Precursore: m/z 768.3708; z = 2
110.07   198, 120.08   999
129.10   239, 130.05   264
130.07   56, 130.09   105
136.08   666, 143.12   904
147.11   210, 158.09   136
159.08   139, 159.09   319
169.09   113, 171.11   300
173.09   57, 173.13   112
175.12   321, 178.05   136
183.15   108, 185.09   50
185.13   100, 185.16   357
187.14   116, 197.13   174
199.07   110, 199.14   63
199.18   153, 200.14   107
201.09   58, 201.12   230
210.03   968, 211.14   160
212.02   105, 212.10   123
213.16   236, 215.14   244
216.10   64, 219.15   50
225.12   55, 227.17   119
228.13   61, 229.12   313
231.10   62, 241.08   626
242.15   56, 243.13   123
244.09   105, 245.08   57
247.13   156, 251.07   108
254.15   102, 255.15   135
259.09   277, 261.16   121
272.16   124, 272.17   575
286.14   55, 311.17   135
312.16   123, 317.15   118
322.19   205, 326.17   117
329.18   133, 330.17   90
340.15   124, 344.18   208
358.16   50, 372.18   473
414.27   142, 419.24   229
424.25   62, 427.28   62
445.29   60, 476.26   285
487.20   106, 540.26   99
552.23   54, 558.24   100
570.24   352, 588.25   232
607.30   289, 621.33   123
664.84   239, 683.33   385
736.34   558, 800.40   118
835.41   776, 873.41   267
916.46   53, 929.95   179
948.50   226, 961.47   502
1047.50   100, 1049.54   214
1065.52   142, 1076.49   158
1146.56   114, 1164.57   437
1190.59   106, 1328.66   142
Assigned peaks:
imm. F: 120.08
y7: 835.41
b2-H2O: 241.08
y2: 272.17
y6: 736.34
b3: 372.18
y10: 1164.57
b6-H2O: 683.33
int(LV-CO): 185.16
b5-H2O: 570.24
y1: 175.12
int(ID): 229.12
y5: 607.30
y4: 476.26
b2: 259.09
b1: 130.05
int(TL): 215.14
int(LV): 213.16
b5: 588.25
int(ID-CO): 201.12
y3: 419.24
y8: 948.50
y9: 1049.54
a3: 344.18
int(TL-H2O): 197.13
y1-NH3: 158.09
y2-NH3: 255.15
int(EID-H2O): 340.15
int(IDT-H2O): 312.16
int(EI): 243.13
b7: 800.40
int(TL-CO): 187.14
y10-H2O: 1146.56
b4: 487.20
int(IDT): 330.17
a2: 231.10
int(EI-H2O): 225.12
int(EID): 358.16
Shortlist:
#1 (+42.01)-SEIDTLVEMGFPR [0.90]
Elemental formula: C67H106N16O23S
Calculated monoisotopic mass: 1534.7337 Da
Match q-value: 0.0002
Protein match: UBX domain-containing protein 1 (PLOB_00041377, A0ABN8PGM2)
Position in protein: 2-14
Species: Porites lobata
Precursor neutral mass: 1534.727 Da
Likely also present: GITGLITETSHLDPNEGIEFR (3+), giving b2 171.11, b3 272.16, y2 322.19, b4 329.18, y5 621.33, y8 961.47, y9 1076.49

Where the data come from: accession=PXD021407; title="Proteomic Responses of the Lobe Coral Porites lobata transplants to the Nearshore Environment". The sample under study is from Porites lobata. The sample: material: coral fragment; extract: host S9 post-mitochondrial protein fraction, tryptic digest. The proteins had been digested by trypsin. Note that the data were acquired on Q Exactive with HCD fragmentation.